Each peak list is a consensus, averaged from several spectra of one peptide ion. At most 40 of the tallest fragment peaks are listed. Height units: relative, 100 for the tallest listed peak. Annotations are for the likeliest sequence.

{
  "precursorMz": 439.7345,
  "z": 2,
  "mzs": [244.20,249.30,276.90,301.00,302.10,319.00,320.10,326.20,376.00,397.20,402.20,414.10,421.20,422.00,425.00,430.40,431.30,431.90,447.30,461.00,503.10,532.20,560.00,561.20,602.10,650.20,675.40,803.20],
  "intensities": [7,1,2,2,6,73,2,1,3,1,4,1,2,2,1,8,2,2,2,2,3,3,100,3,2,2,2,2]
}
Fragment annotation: b5 at 560.00, y3 at 319.00, precursor-18^2 at 430.40, a5 at 532.20, b3 at 376.00, y5 at 503.10, b7 at 803.20, b2 at 276.90, y6 at 602.10, b6 at 675.40, b4 at 447.30
Best hit: YIVALDQG
Certainty: confident
Could also be: none
Modified residues: none
Monoisotopic mass: 877.4545 Da
Species: Escherichia coli

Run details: Sampled organism(s): Escherichia coli. The peptide ions were fragmented by CID. Fragment m/z values are accurate only to about 0.5.